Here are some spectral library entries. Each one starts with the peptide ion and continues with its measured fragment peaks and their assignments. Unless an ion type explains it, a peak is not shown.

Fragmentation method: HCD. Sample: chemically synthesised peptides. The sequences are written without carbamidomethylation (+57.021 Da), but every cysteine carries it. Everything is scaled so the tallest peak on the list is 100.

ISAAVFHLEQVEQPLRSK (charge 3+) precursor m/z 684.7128
129.10 5 y1-H2O
173.13 19 a2
183.11 7 b2-H2O
201.12 31 b2
215.14 37 LE-CO internal
243.13 33 LE internal
254.15 18 b3-H2O
272.16 9 b3
300.70 6 y5++
329.18 8 SAAV internal
343.20 14 b4
429.24 5 y7++
442.27 7 b5
548.79 9 b10++
594.33 9 y15+++
600.38 36 y5
618.01 42 y16+++
647.02 40 y17+++
662.85 5 b12++
663.35 5 b12++ 13C
663.87 5 y11++
678.71 18 p-H2O+++
679.04 34 p-NH3+++
726.39 6 b7
726.88 5 b13++
728.44 16 y6
732.40 27 y12++
805.94 61 y13++
855.47 35 y14++
890.99 38 y15++
926.51 84 y16++
961.52 7 y17-NH3++
970.02 100 y17++
1096.58 8 b10
1324.69 5 b12
How sure: 99%

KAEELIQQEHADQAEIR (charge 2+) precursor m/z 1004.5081
175.12 13 y1
288.20 22 y2
616.34 33 y5
684.40 16 b6
731.37 7 y6
802.40 9 y7
812.45 13 b7
840.42 8 y14++
840.92 10 y14++ 13C
904.95 9 y15++
939.47 24 y8
940.46 30 y16++
995.50 38 p-H2O++
996.00 100 p-NH3++
1068.51 12 y9
1069.55 23 b9
1206.61 11 b10
1277.64 10 b11
1306.61 7 y11-H2O
1324.62 29 y11
1392.68 33 b12
1437.71 13 y12
1720.82 8 b15
1833.91 8 b16
How sure: 99%

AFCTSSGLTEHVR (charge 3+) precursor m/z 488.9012
110.07 4 H immonium
120.08 30 F immonium
133.04 14 C(cam) immonium
175.12 7 y1
191.12 65 a2
219.11 20 b2
234.09 6 CT-CO internal
237.13 4 HV internal
262.09 10 CT internal
274.19 4 y2
308.11 3 FC internal
321.17 5 y5++
379.14 7 b3
406.22 4 y7++
411.24 7 y3
416.20 17 y11+++
449.74 9 y8++
465.22 14 y12+++
484.25 6 y9-H2O++
493.26 21 y9++
534.77 4 y10-H2O++
535.27 4 y10-NH3++
540.29 9 y4
543.78 40 y10++
614.79 11 y11-H2O++
615.29 13 y11-NH3++
623.79 100 y11++
641.34 17 y5
697.32 4 y12++
754.42 3 y6
811.44 10 y7
898.47 12 y8
985.51 14 y9
How sure: 99%

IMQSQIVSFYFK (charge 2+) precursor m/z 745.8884
101.07 12 Q immonium
120.08 13 F immonium
147.11 31 y1
217.14 75 a2
245.13 39 b2
260.11 21 MQ internal
294.18 34 y2
373.19 30 b3
457.24 52 y3
588.28 15 b5
604.31 29 y4
614.82 65 y10-H2O++
623.83 38 y10++
680.84 14 y11-NH3++
689.34 27 y11++
691.34 60 y5
790.41 68 y6
903.50 61 y7
1031.55 26 y8
1034.53 14 b9
1118.59 100 y9
1229.62 31 y10-NH3
1246.64 70 y10
1377.68 10 y11
How sure: 99%